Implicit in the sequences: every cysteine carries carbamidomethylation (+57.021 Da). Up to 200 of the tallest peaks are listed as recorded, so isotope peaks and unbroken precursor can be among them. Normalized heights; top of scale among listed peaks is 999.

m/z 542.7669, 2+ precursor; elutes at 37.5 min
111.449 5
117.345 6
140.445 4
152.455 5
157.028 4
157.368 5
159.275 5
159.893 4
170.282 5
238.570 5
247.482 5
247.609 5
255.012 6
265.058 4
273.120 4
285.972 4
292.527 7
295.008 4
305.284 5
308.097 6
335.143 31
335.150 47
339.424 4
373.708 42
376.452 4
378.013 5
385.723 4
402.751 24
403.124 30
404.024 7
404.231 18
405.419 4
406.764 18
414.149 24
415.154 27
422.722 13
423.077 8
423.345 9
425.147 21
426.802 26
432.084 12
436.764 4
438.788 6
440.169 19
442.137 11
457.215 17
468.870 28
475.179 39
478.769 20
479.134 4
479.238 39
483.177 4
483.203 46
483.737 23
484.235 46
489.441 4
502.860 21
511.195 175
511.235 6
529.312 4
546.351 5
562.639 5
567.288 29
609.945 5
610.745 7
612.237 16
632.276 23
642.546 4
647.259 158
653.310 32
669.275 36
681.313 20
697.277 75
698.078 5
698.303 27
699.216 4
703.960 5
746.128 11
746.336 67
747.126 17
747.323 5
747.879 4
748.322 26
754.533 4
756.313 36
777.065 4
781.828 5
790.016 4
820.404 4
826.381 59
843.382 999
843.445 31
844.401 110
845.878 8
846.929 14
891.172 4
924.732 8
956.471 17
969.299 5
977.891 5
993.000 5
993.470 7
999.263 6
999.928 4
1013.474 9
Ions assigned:
  404.231 y(3) +AWK
  647.259 y(4) +Y[+79.9663]
  746.336 y(5) +V
  843.382 y(6) +P
  956.471 y(7) +I
  1013.474 y(8) +G
  681.313 b(6)
  653.310 a(6)
  511.195 internal-PVY[+79.9663]A
  697.277 internal-PVY[+79.9663]AW
Peptide: AGIPVY[+79.9663]AWK (near certain, 99%)
Modified residues: phosphorylation on Y6
Molecular formula: C50H74N11O14P
Calculated mass: 1083.5154 Da
Matched intensity: 54%
Bond coverage: 6 of 8
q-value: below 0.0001
Protein match: Adenosylhomocysteinase (AHCY, P23526)
Protein's organism: Homo sapiens
Neutral mass: 1083.519 Da

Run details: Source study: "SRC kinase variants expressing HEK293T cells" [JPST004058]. In terms of species, the sample is from Homo sapiens. Experimental condition: strain: HEK293T; material: cell lysate; extract: TiO2 phosphopeptide enrichment. Peptides were generated by digestion with trypsin.